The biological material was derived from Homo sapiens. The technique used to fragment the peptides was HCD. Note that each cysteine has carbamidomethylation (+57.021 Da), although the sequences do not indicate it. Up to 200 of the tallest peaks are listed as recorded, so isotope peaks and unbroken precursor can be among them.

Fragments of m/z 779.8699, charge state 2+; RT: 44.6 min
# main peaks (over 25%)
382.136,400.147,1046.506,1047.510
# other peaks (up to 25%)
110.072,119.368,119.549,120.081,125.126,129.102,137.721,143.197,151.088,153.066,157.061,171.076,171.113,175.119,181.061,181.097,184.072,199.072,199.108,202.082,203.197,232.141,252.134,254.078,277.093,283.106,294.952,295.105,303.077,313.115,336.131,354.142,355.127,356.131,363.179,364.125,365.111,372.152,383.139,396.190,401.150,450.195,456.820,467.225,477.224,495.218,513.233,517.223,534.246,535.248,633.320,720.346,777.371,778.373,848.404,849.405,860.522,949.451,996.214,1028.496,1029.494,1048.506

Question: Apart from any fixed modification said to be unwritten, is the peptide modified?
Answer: Yes. To report: cyclisation to pyroglutamate on the N-terminus.

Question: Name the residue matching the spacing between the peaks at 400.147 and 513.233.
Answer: That is a gap of 113.086, so it matches leucine or isoleucine (L/I) (residue mass 113.084).

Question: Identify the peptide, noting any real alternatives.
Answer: [-17.0265]-QSNSLPTAGSVGGGMGR - 99%

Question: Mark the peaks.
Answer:
a2: 171.076
internal-PT-28: 171.113
y1: 175.119
b2-18: 181.061
internal-PT-18: 181.097
internal-SN-18: 184.072
b2: 199.072
internal-PT: 199.108
internal-SN: 202.082
y2: 232.141
b3-18: 295.105
b3: 313.115
y3: 363.179
a4: 372.152
b4-18: 382.136
b4-18 iso1: 383.139
b4: 400.147
b4 iso1: 401.150
y5: 477.224
b5-18: 495.218
b5: 513.233
y6-17: 517.223
y6: 534.246
y6 iso1: 535.248
y7: 633.320
y8: 720.346
y9: 777.371
y9 iso1: 778.373
y10: 848.404
y10 iso1: 849.405
y11: 949.451
y12-18: 1028.496
y12-18 iso1: 1029.494
y12: 1046.506
y12 iso1: 1047.510
y12 iso2: 1048.506